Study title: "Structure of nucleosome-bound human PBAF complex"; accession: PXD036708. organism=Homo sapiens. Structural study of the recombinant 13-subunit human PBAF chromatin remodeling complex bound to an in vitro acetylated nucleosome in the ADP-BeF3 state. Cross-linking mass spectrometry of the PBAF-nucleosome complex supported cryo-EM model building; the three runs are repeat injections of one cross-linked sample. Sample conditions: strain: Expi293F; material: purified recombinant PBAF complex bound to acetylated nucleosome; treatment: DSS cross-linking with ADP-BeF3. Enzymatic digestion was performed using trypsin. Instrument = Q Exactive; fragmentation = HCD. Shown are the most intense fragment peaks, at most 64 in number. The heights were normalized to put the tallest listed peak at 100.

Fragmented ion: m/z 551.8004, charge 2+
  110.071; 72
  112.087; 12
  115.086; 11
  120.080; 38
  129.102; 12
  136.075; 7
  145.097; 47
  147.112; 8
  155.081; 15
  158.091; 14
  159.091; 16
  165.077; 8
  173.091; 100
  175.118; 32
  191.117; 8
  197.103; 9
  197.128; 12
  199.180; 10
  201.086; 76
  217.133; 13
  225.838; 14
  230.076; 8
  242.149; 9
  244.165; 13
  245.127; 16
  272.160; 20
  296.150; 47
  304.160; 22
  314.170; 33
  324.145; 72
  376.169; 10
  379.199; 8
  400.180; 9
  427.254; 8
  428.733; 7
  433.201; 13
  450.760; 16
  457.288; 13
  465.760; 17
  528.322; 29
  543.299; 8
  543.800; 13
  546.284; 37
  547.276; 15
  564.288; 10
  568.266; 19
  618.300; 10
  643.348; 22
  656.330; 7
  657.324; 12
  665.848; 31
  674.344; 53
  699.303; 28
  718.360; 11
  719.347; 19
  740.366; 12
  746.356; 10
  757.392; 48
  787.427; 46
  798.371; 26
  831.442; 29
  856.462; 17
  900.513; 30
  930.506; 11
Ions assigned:
y1 +R 175.12
y5 564.29
y7 +T[Dehydrated]A 718.36
y8 +L 831.44
y9 +V 930.51
y9(2+) 465.76
b2 +TA 173.09
b3 +V 272.16
y1-NH3 158.09
y6-NH3 618.30
b2-H2O 155.08
a2 145.10
a3 244.17
immonium R-NH3 112.09
immonium F 120.08
Possible peptides:
#1 TAVLT[Dehydrated]AFANGR (prob. 0.80)